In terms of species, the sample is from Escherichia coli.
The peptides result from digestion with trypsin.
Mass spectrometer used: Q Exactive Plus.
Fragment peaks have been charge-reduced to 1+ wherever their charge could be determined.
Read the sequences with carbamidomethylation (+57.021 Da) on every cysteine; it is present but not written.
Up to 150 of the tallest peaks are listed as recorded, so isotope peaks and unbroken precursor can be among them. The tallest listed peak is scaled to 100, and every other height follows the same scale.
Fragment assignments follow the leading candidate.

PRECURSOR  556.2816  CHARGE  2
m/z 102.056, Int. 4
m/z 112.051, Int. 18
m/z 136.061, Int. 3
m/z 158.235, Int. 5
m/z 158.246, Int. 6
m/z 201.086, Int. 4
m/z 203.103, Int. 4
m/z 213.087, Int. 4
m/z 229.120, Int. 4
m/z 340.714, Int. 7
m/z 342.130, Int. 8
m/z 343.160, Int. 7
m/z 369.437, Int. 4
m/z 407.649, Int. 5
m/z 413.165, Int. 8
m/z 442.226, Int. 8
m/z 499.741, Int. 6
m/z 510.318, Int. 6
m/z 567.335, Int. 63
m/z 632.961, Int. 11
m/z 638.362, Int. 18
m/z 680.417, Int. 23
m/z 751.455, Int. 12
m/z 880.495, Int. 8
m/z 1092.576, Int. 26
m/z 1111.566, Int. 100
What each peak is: b2 (229.120), b3 (343.160), y7^2 (442.226), y8^2 (499.741), y4 (567.335), y5 (638.362)
Candidates, best first:
1. LDNMATKYR [99%]
Elemental formula: C47H78N14O15S | Mass error: -0.5 ppm | Matched intensity: 29% | Bonds covered: 5 of 8 | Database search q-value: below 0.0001 | Source protein: Major outer membrane lipoprotein Lpp (lpp, P69778) | Organism: Escherichia coli | Residues the ladder does not order: T6-R9